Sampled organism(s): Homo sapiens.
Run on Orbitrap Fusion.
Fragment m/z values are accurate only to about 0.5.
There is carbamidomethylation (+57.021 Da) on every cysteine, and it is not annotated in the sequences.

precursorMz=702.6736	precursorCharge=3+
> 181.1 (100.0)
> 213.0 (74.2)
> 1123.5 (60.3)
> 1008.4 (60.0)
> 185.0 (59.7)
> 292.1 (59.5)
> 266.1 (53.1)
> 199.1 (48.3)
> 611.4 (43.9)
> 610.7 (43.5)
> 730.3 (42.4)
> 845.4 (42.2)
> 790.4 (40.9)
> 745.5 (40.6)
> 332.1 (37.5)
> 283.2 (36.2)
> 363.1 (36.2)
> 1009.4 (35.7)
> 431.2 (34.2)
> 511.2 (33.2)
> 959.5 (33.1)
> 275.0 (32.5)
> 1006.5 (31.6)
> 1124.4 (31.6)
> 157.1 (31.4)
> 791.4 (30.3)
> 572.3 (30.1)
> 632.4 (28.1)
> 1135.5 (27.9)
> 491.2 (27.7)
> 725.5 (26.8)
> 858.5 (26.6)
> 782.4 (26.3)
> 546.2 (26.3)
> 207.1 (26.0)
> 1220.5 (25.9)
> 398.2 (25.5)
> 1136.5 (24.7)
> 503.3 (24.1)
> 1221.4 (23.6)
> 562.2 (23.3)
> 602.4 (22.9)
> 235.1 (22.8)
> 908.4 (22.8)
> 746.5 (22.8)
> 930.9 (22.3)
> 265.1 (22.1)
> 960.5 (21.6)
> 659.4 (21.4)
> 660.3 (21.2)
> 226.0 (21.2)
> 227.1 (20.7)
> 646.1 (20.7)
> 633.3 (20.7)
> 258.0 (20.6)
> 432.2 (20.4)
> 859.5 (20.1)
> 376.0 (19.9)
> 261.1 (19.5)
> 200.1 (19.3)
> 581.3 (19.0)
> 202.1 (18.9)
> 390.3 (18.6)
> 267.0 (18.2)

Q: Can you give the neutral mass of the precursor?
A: Computed: 2104.999 Da. Method: (m/z − 1.00728) × 3.

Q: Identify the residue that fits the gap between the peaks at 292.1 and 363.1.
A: Taking the difference yields 71.0, in agreement with alanine (A), residue mass 71.0.

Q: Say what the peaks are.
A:
m/z 265.1: y2-H2O
m/z 283.2: y2
m/z 292.1: b2
m/z 363.1: b3
m/z 398.2: y3
m/z 511.2: y4
m/z 725.5: y13²⁺
m/z 782.4: y7
m/z 908.4: y16²⁺
m/z 1006.5: y9
m/z 1135.5: y10
m/z 1136.5: y10 13C

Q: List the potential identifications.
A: YQAYMSNLESHSAILDQK[Label:13C(6)15N(2)]
Probability correct: 0.99
Other possibilities: none

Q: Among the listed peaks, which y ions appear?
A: y2, y3, y4, y7, y9, y10, y13 and y16.

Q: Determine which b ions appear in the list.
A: b2 and b3.